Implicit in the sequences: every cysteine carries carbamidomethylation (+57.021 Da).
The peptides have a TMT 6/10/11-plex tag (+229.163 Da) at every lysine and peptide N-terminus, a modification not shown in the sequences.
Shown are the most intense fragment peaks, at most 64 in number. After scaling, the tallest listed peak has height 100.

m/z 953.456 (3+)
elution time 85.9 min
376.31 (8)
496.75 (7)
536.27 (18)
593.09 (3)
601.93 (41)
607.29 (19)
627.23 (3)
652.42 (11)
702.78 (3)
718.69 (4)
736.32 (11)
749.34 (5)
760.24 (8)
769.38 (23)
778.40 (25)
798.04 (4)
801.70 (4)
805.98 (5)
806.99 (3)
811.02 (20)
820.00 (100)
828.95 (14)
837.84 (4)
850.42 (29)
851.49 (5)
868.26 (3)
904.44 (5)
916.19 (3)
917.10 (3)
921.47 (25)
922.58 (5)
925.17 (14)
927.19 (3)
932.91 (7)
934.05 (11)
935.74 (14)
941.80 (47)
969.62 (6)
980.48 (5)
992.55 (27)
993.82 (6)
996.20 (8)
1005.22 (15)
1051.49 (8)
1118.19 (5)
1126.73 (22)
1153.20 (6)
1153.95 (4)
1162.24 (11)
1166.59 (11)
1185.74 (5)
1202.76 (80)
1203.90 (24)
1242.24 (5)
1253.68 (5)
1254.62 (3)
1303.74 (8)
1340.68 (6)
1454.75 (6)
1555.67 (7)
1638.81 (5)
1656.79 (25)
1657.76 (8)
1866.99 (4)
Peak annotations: 376.31 y1 | 536.27 y2 | 607.29 y3 | 736.32 y4 | 850.42 y5 | 921.47 y6 | 992.55 y7 | 496.75 y7^2+ | 1202.76 y9 | 601.93 y9^2+ | 1303.74 y10 | 652.42 y10^2+ | 702.78 y11^2+ | 760.24 y12^2+ | 749.34 b4 | 980.48 b7 | 1051.49 b8 | 1166.59 b9 | 1253.68 b10 | 1340.68 b11 | 1454.75 b12 | 1555.67 b13 | 778.40 b13^2+ | 1656.79 b14 | 828.95 b14^2+ | 1866.99 b16 | 934.05 b16^2+ | 969.62 b17^2+ | 1005.22 b18^2+ | 1126.73 b20^2+ | 1162.24 b21^2+ | 1185.74 y9-NH3 | 769.38 b13-H2O^2+ | 1638.81 b14-H2O | 820.00 b14-H2O^2+ | 925.17 b16-H2O^2+ | 996.20 b18-H2O^2+ | 1153.20 b21-H2O^2+ | 851.49 y5 iso1 | 922.58 y6 iso1 | 1203.90 y9 iso1 | 1254.62 b10 iso1 | 1657.76 b14 iso1
Proposed peptide: QEFDSGSADSSNTTPIAANEACK
Conf.: confident, 99%
Molecular formula: C112[13C]8H190N30[15N]2O46S
Matched intensity: 82%
Bond coverage: 16 of 22
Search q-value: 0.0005
Source protein: Eukaryotic translation initiation factor 5A (PAPYR_5314, A0ABQ8UHU4)
Cleavage: one end was not made by the enzyme

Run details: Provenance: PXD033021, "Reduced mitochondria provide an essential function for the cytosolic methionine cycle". The biological source of the sample is Paratrimastix pyriformis. Conditions of this sample: material: cells; tmt channels: differential centrifugation subcellular fractions (LOPIT). Protease used: trypsin. Mass spectrometer: Orbitrap Fusion. Fragmentation method: CID. Fragments were measured at unit resolution, so match them within 0.5 m/z.